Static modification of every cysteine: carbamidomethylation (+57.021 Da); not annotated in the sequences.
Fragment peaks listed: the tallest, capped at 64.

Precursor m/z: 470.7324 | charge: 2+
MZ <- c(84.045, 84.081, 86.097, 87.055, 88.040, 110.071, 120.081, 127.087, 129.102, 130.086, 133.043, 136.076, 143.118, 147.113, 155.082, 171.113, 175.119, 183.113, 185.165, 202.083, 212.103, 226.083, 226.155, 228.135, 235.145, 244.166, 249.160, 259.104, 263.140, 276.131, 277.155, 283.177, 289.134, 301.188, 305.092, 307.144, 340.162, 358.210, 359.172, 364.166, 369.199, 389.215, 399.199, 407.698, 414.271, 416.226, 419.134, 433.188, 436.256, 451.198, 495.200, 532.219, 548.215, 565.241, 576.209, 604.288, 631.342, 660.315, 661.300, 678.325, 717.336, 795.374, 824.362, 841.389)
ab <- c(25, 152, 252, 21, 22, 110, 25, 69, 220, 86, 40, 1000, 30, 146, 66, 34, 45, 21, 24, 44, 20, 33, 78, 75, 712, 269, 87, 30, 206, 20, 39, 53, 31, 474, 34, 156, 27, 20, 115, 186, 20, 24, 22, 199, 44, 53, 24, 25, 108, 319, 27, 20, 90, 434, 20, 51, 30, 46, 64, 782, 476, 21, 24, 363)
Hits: {"VYLNSGCK": "99%"}
Modified residues: only the fixed ones
Monoisotopic mass: 939.4484 Da
Mass error: +2.0 ppm
Residues the ladder does not order: none
Fragment annotation: 136.08 [imm. Y], 678.33 [y6], 235.15 [a2], 565.24 [y5], 841.39 [y7], 451.20 [y4], 86.10 [imm. L/I], 129.10 [y1-18], 263.14 [b2], 364.17 [y3], 307.14 [y2], 84.08 [imm. K-17], 147.11 [y1], 548.22 [y5-17], 249.16 [int YL-28], 130.09 [y1-17], 228.14 [int LN], 661.30 [y6-17], 660.32 [y6-18], 202.08 [int NS], 133.04 [imm. C(cam)], 277.16 [int YL], 305.09 [int SGC], 289.13 [y2-18], 259.10 [int NSG], 433.19 [y4-18], 824.36 [y7-17], 419.13 [int NSGC], 87.06 [imm. N], 358.21 [b3-18]

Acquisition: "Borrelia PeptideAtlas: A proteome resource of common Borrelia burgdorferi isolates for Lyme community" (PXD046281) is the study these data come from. Organism of origin: Borreliella burgdorferi. Experimental condition: run type: fraction series; strain: B31-5A4; extract: total proteome, high pH reversed-phase fractionation; fraction: fraction 1.